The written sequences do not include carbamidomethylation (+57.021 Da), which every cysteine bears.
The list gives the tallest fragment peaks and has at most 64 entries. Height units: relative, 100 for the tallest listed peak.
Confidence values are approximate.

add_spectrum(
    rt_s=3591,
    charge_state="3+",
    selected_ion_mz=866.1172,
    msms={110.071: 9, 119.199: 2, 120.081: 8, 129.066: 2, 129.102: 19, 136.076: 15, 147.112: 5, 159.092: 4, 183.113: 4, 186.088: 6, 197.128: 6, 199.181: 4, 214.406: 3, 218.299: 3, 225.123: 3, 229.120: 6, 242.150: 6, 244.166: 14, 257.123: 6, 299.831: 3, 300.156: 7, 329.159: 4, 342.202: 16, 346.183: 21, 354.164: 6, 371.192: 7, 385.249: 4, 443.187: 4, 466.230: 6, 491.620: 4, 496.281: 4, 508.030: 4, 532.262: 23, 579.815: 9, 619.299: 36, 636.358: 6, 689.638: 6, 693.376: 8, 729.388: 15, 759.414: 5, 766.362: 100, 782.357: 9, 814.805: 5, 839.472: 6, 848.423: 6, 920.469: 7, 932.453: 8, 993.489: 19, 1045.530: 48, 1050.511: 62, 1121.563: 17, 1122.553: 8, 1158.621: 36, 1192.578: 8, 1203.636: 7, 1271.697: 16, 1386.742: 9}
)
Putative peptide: QLELGAEHALLLDAAGQVFSWGGGR via the M+1 peak
Probability: 90%
Chemical formula: C116H179N33O35
Calculated monoisotopic mass: 2594.3241 Da
Bonds covered: 9 of 24
Protein: RCC1 domain-containing protein 1 (RCCD1, A6NED2)
Residues: 162-186
Observed mass: 2595.330 Da (M+1 peak)
Peak identities:
mz,ion
110.071,imm H
120.081,imm F
129.066,internal GA
159.092,imm W
186.088,internal GQ
225.123,b2-NH3
229.120,internal LD
242.150,b2
257.123,internal AGQ
300.156,internal ELG
329.159,y4-NH3
342.202,internal LLD
346.183,y4
354.164,b3-NH3
371.192,b3
466.230,b9-H2O++
532.262,y5
579.815,b11-NH3++
619.299,y6
636.358,b12-NH3++
693.376,b13-H2O++
729.388,b14-NH3++
766.362,y7
932.453,b9-NH3
993.489,y9
1045.530,b10-NH3
1050.511,y10
1158.621,b11-NH3
1192.578,y12
1271.697,b12-NH3

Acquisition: The biological source of the sample is Homo sapiens. The peptides come from proteins digested with trypsin. The technique used to fragment the peptides was HCD.